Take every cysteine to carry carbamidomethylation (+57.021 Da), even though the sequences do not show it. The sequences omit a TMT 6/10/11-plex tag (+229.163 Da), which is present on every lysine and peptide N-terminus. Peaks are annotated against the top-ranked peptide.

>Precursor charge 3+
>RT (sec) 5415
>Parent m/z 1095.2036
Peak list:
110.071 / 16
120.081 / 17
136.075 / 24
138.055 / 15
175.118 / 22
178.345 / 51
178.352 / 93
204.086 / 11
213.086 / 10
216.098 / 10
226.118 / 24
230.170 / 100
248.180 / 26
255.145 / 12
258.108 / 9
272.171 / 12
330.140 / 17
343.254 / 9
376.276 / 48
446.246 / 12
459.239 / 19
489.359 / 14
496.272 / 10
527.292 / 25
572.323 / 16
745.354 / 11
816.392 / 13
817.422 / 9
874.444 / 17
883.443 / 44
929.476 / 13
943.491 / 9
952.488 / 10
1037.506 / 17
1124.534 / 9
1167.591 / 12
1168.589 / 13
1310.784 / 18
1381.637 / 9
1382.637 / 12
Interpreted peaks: 175.118 [y1 +R]; 272.171 [y2 +P]; 527.292 [y5 +PSA]; 883.443 [y8 +PQM]; 1167.591 [y11 +GNI]; 459.239 [b2 +ND]; 572.323 [b3 +I]; 817.422 [b6 +GTS]; 874.444 [b7 +G]; 1037.506 [b8 +Y]; 1124.534 [b9 +S]; 1381.637 [b11 +QE]; 255.145 [y2-NH3]; 136.075 [imm. Y]; 230.170 [tag ion]; 1168.589 [y11 isotope]; 1382.637 [b11 isotope]
Match: NDIGTSGYSQEVVCYTLGNIPQMPSAPR
Estimated confidence: 90%
Runners-up: -
Modified residues: only the fixed ones; Explained intensity: 45%; Bond coverage: 12 of 27; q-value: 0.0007; Observed mass: 3282.589 Da; Residues whose order the peaks leave open: N1-D2, G4-S6, Q10-E11, V12-L17, G18-I20, P21-M23, P24-A26

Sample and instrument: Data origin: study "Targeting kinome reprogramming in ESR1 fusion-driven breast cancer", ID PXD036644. The study covers Homo sapiens and Mus musculus. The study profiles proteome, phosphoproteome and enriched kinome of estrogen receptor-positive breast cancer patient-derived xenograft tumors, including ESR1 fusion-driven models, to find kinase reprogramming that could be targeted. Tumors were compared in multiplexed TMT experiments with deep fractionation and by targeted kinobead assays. Cryo-pulverized tumors lysed in 8M urea, LysC/trypsin digested, TMT11 labelled, high-pH RP fractionated (96 to 25 fractions); Fe-NTA phosphopeptide enrichment; Easy-nLC 1200 with Orbitrap Fusion Lumos, HCD. Conditions of this sample: material: patient-derived xenograft tumor; clinical group: ER-positive breast cancer; fraction: 05. Enzyme used for proteolysis: trypsin. Ion dissociation was performed by HCD.